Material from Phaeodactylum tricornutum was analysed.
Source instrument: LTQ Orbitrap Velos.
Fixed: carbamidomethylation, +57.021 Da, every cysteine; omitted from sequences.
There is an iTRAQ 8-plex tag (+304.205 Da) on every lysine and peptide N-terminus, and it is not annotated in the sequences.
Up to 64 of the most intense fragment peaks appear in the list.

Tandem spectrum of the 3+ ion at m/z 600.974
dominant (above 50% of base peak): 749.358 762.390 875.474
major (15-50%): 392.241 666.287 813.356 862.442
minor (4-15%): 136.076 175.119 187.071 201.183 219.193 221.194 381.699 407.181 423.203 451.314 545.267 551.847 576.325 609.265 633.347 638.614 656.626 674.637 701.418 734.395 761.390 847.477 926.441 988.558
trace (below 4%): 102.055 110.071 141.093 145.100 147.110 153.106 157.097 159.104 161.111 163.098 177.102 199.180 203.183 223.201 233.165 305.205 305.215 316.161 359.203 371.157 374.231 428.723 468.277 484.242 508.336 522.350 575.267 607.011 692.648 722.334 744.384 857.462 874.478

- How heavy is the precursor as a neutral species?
  1799.900 Da = 3 × (m/z − 1.00728).

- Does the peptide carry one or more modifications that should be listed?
  Yes, the peptide has oxidation on M13.

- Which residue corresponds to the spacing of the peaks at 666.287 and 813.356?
  Gap: 147.069 | Match: phenylalanine (F) | Residue mass: 147.068

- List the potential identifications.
  SPSGEIIFGGETM[+15.9949]R - confident, 99%

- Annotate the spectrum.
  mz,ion
762.39,b_5+
875.47,b_6+
749.36,y_7-CH4SO+
666.29,y_6+
813.36,y_7+
862.44,y_8-CH4SO+
392.24,b_1+
988.56,b_7+
633.35,b_4+
926.44,y_8+
609.27,y_5+
545.27,y_5-CH4SO+
847.48,a_6+
175.12,y_1+
734.40,a_5+
576.33,b_3+
423.20,y_3+
407.18,y_7++
187.07,GE internal
371.16,PSGE internal
102.06,immonium E
359.20,y_3-CH4SO+
484.24,PSGEI internal
305.22,tag ion
857.46,b_6-H2O+
744.38,b_5-H2O+

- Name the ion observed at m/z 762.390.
  m/z 762.390 is labelled b_5+, which refers to the first 5 residues (SPSGE), charge 1+.